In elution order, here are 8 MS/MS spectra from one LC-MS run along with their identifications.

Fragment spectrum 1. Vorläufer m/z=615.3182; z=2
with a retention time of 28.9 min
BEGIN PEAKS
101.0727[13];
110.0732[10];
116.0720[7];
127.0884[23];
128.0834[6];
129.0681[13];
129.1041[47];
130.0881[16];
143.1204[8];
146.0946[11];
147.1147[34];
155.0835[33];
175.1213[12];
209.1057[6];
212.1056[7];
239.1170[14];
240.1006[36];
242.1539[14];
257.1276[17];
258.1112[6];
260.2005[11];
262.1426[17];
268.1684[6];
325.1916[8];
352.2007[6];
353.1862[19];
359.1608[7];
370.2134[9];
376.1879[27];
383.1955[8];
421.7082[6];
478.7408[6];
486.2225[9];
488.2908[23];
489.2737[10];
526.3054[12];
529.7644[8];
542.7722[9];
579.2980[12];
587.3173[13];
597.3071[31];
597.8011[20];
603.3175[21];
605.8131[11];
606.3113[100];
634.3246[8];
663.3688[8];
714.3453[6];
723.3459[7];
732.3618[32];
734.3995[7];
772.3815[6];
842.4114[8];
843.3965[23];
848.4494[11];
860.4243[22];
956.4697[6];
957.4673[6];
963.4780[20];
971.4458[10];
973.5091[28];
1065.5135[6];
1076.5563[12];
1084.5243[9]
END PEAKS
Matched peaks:
m/z 147.1147: y1+ +K
m/z 262.1426: y2+ +D
m/z 376.1879: y3+ +N
m/z 489.2737: y4+ +I
m/z 603.3175: y5+ +N
m/z 732.3618: y6+ +E
m/z 860.4243: y7+ +Q
m/z 973.5091: y8+ +L
m/z 257.1276: b2+ +QQ
m/z 370.2134: b3+ +L
m/z 129.1041: y1-H2O+
m/z 130.0881: y1-NH3+
m/z 359.1608: y3-NH3+
m/z 714.3453: y6-H2O+
m/z 842.4114: y7-H2O+
m/z 843.3965: y7-NH3+
m/z 421.7082: y7-H2O++
m/z 478.7408: y8-NH3++
m/z 542.7722: y9-NH3++
m/z 239.1170: b2-H2O+
m/z 240.1006: b2-NH3+
m/z 352.2007: b3-H2O+
m/z 353.1862: b3-NH3+
m/z 723.3459: b6-H2O+
m/z 1065.5135: b9-H2O+
m/z 101.0727: a1+
m/z 606.3113: p-H2O++
m/z 242.1539: int(QL)
m/z 258.1112: int(QE)
Top hit: QQLQENINDK 0.99
Elemental formula: C50H84N16O20
Measured neutral mass: 1228.622 Da

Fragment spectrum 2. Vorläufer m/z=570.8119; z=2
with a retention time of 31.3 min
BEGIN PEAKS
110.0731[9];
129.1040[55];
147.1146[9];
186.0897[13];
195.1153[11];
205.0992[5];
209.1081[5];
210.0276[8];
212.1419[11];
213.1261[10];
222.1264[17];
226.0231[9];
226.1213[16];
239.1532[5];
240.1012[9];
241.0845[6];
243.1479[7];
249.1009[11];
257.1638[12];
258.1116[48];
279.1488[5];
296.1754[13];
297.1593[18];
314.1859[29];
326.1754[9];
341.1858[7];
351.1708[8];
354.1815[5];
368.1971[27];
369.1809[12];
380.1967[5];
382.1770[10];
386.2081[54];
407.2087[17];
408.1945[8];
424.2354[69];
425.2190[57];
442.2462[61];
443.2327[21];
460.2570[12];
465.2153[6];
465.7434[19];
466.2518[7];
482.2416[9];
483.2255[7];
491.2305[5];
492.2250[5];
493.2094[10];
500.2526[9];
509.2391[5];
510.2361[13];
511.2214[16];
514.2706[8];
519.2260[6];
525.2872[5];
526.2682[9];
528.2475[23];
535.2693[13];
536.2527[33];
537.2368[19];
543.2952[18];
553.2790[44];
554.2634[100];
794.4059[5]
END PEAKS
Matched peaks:
m/z 147.1146: y1+ +K
m/z 465.7434: y8++
m/z 514.2706: y9++ +P
m/z 369.1809: b6++
m/z 129.1040: y1-H2O+
m/z 110.0731: imm. H
Top hit: LPHEYPVGTK 0.90
Elemental formula: C53H81N13O15
Measured neutral mass: 1139.609 Da

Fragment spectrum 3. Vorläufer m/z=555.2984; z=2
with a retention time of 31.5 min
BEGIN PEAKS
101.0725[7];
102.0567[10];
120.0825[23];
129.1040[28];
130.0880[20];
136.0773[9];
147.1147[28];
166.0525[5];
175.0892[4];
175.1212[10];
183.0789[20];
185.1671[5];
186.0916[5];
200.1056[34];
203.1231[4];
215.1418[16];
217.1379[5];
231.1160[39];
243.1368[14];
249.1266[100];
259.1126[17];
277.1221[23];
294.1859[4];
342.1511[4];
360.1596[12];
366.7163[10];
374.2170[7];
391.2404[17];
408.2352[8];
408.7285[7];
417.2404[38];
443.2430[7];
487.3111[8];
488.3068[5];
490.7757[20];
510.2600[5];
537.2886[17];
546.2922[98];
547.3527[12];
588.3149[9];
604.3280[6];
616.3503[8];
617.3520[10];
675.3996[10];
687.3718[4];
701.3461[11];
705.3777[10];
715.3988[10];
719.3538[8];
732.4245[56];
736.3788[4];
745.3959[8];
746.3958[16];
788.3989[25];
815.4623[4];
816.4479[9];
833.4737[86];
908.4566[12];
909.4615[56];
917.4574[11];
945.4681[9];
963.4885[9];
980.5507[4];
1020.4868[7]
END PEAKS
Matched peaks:
m/z 147.1147: y1+ +K
m/z 294.1859: y2+ +F
m/z 391.2404: y3+ +P
m/z 675.3996: y5+ +QR
m/z 732.4245: y6+ +G
m/z 366.7163: y6++
m/z 833.4737: y7+ +T
m/z 417.2404: y7++
m/z 980.5507: y8+ +F
m/z 490.7757: y8++
m/z 277.1221: b2+ +EF
m/z 719.3538: b6+
m/z 963.4885: b8+ +PF
m/z 129.1040: y1-H2O+
m/z 130.0880: y1-NH3+
m/z 715.3988: y6-NH3+
m/z 815.4623: y7-H2O+
m/z 816.4479: y7-NH3+
m/z 408.2352: y7-H2O++
m/z 408.7285: y7-NH3++
m/z 259.1126: b2-H2O+
m/z 360.1596: b3-H2O+
m/z 701.3461: b6-H2O+
m/z 945.4681: b8-H2O+
m/z 102.0567: a1+
m/z 249.1266: a2+
m/z 546.2922: p-H2O++
m/z 186.0916: int(GQ)
m/z 443.2430: int(TGQR)
m/z 101.0725: imm. Q
m/z 120.0825: imm. F
Top hit: EFTGQRPFK 0.99
Elemental formula: C51H76N14O14
Measured neutral mass: 1108.582 Da

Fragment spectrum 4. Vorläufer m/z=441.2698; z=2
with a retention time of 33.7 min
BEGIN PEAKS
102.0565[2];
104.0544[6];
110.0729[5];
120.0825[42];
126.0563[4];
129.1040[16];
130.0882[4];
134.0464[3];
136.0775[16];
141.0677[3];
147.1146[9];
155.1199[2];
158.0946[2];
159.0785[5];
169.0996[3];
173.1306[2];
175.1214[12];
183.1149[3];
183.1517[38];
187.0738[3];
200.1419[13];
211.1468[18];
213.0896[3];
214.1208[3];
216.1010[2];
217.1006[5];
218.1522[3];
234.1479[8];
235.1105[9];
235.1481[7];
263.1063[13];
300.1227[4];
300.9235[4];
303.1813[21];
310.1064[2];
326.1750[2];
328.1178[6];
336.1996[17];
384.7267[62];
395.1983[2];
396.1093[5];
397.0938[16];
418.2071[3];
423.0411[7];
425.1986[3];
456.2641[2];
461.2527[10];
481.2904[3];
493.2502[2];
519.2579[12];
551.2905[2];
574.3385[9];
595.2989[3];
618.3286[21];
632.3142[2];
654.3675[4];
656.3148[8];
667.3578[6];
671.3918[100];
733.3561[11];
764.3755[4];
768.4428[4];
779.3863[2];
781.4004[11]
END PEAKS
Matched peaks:
m/z 175.1214: y1+ +R
m/z 461.2527: y4+ +SQA
m/z 574.3385: y5+ +I
m/z 671.3918: y6+ +P
m/z 336.1996: y6++
m/z 768.4428: y7+ +P
m/z 384.7267: y7++
m/z 211.1468: b2+ +LP
m/z 158.0946: y1-NH3+
m/z 654.3675: y6-NH3+
m/z 183.1517: a2+
m/z 216.1010: int(SQ)
Top hit: LPPISQAR 0.99
Elemental formula: C39H68N12O11
Protein's organism: Leuconostoc gasicomitatum
Measured neutral mass: 880.525 Da

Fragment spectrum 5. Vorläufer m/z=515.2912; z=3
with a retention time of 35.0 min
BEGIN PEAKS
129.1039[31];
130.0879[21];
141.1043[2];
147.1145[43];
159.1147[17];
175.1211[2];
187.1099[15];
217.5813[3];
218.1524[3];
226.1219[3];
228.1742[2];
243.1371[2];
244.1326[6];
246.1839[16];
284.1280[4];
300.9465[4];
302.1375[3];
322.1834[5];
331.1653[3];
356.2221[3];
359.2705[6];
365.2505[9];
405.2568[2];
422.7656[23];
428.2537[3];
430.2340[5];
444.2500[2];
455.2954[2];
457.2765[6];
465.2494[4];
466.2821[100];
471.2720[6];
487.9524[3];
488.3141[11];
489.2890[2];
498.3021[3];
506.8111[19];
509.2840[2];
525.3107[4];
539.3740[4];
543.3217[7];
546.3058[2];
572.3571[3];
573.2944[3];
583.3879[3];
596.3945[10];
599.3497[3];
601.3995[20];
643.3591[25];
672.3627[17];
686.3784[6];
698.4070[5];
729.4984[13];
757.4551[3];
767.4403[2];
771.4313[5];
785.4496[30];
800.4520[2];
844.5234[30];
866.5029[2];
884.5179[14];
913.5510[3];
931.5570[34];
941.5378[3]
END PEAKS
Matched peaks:
m/z 175.1211: y1+ +R
m/z 489.2890: y4+ +TVN
m/z 546.3058: y5+ +G
m/z 643.3591: y6+ +P
m/z 322.1834: y6++
m/z 539.3740: b5+
m/z 596.3945: b6+ +G
m/z 800.4520: b8+ +M(ox)G
m/z 471.2720: y4-H2O+
m/z 509.2840: p-H2O+++
Top hit: RVIGIGM(ox)GTPGTVNR 0.90
Elemental formula: C64H114N22O20S
Measured neutral mass: 1542.852 Da
Likely also present: VSDKIEIVK, 2+, precursor 515.82. Ions: y1+ 147.1145, b2+ 187.1099, y2+ 246.1839, b3+ 302.1375, y3+ 359.2705, b4+ 430.2340, y4+ 488.3141, b5+ 543.3217, y5+ 601.3995, b6+ 672.3627, y6+ 729.4984, b7+ 785.4496, y7+ 844.5234, b8+ 884.5179, y8+ 931.5570

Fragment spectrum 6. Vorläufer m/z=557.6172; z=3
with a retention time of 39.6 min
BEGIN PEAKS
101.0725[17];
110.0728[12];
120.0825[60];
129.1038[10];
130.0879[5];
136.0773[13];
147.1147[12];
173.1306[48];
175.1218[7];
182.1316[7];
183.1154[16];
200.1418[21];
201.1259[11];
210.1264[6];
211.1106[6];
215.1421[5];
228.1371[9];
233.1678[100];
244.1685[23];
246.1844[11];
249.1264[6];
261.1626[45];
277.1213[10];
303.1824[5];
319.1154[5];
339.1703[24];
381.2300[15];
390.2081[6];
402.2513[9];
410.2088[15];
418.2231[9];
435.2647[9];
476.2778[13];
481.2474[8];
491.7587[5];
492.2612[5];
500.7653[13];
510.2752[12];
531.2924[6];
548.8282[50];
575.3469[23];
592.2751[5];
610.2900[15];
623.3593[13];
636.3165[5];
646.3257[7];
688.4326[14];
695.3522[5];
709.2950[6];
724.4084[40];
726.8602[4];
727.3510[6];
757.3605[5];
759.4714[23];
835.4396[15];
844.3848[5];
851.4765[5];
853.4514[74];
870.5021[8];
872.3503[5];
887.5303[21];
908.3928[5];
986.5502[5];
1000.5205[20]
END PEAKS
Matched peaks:
m/z 175.1218: y1+ +R
m/z 303.1824: y2+ +Q
m/z 402.2513: y3+ +V
m/z 531.2924: y4+ +E
m/z 646.3257: y5+ +D
m/z 908.3928: y7+ +DM(ox)
m/z 636.3165: y10++ +HLI
m/z 201.1259: b2+ +SL
m/z 726.8602: y12-H2O++
m/z 727.3510: y12-NH3++
m/z 183.1154: b2-H2O+
m/z 173.1306: a2+
m/z 101.0725: imm. Q
m/z 110.0728: imm. H
Top hit: SLQAHLIDM(ox)DEVQR 0.90
Elemental formula: C69H115N21O25S
Measured neutral mass: 1669.830 Da
Likely also present: LFETLEHPK, 2+, precursor 557.31. Ions: y1+ 147.1147, y2+ 244.1685, b2+ 261.1626, y3+ 381.2300, b3+ 390.2081, y4+ 510.2752, y5+ 623.3593, y6+ 724.4084, y7+ 853.4514, y8+ 1000.5205

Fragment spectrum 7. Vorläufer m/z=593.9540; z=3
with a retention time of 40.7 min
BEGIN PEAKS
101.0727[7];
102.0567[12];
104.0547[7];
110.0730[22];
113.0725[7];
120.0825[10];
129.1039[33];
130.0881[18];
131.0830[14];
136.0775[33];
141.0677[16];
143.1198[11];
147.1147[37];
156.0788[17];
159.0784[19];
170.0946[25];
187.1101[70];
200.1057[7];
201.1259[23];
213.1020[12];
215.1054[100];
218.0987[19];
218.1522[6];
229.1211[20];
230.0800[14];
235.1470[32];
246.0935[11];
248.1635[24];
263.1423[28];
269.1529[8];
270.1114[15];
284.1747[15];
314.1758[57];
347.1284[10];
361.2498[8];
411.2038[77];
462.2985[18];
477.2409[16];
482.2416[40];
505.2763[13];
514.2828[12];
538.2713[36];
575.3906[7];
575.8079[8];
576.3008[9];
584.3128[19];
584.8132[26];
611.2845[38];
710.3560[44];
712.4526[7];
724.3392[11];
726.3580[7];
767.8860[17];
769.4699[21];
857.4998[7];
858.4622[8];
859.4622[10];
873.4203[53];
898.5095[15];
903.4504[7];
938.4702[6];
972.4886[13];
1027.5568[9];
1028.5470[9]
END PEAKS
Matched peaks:
m/z 147.1147: y1+ +K
m/z 284.1747: y2+ +H
m/z 200.1057: y3++ +D
m/z 767.8860: y13++
m/z 246.0935: b2+ +NM
m/z 129.1039: y1-H2O+
m/z 130.0881: y1-NH3+
m/z 218.0987: a2+
m/z 101.0727: imm. Q
m/z 104.0547: imm. M
m/z 110.0730: imm. H
Top hit: NMAQLQHQLDMADHK 0.90
Elemental formula: C73H118N24O24S2
Protein's organism: Leuconostoc gelidum
Measured neutral mass: 1778.840 Da

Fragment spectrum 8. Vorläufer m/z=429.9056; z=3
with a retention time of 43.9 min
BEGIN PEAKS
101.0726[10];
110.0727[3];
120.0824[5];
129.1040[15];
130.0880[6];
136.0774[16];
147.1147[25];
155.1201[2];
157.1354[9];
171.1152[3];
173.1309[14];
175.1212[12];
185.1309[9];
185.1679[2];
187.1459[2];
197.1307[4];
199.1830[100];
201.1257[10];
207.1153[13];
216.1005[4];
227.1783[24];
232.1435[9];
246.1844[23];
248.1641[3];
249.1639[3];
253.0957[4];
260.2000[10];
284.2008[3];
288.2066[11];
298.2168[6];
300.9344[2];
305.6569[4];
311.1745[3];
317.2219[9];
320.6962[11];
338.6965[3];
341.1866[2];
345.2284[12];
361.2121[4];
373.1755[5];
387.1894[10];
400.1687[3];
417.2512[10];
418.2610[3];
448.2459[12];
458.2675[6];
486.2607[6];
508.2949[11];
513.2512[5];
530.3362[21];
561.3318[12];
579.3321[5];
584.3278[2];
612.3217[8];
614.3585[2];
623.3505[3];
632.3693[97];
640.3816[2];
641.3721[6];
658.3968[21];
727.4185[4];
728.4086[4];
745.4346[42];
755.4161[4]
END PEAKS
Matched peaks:
m/z 175.1212: y1+ +R
m/z 232.1435: y2+ +G
m/z 345.2284: y3+ +I
m/z 508.2949: y4+ +Y
m/z 579.3321: y5+ +A
m/z 338.6965: y6++ +P
m/z 513.2512: b4+
m/z 612.3217: b5+ +V
m/z 584.3278: a5+
m/z 110.0727: imm. H
m/z 120.0824: imm. F
m/z 136.0774: imm. Y
Top hit: LFHDVPAYIGR 0.90
Elemental formula: C61H90N16O15
Measured neutral mass: 1286.695 Da
Likely also present: LIALSDVK, 2+, precursor 429.77. Ions: y1+ 147.1147, b2+ 227.1783, y2+ 246.1844, b3+ 298.2168, y3+ 361.2121, y4+ 448.2459, y5+ 561.3318, y6+ 632.3693

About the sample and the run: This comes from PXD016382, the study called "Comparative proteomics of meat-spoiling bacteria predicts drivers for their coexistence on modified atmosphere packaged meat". The protease here was trypsin. MS instrument: Q Exactive HF-X | fragmentation: HCD.